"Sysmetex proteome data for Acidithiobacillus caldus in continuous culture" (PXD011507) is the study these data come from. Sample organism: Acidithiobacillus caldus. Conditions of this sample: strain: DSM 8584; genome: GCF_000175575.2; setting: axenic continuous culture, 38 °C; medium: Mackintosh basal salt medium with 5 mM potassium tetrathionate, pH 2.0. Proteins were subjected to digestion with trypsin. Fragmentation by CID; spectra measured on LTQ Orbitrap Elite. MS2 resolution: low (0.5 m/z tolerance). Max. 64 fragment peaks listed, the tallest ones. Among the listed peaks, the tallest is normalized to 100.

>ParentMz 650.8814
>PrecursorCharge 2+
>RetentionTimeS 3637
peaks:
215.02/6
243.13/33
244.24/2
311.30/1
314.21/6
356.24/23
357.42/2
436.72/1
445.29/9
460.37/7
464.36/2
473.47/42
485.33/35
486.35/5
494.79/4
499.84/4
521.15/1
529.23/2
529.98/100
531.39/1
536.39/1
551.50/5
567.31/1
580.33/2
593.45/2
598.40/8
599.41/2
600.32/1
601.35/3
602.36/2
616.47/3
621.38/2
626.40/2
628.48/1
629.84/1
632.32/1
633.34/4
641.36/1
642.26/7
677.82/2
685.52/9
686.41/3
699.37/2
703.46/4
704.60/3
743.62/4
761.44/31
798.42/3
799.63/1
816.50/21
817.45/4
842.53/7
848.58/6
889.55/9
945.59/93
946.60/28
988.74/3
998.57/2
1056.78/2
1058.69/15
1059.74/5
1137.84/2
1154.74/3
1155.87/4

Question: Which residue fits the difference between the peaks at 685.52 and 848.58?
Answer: The interval measures 163.06 and matches tyrosine (Y), residue mass 163.06.

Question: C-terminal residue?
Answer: K (lysine).

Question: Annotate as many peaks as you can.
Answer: 485.33 y4, 685.52 y6 +SL, 848.58 y7 +Y, 945.59 y8 +P, 473.47 y8++, 1058.69 y9 +L, 529.98 y9++, 243.13 b2 +LE, 356.24 b3 +L, 616.47 b5 +PY, 703.46 b6 +S, 816.50 b7 +L, 1154.74 b10 +PLQ, 464.36 y8-H2O++, 798.42 b7-H2O, 998.57 a9, 357.42 b3 isotope, 486.35 y4 isotope, 817.45 b7 isotope, 946.60 y8 isotope, 1059.74 y9 isotope

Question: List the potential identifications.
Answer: LELPYSLPLQK
Confidence: 99%
Close rivals: none close

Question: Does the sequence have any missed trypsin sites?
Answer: There are none.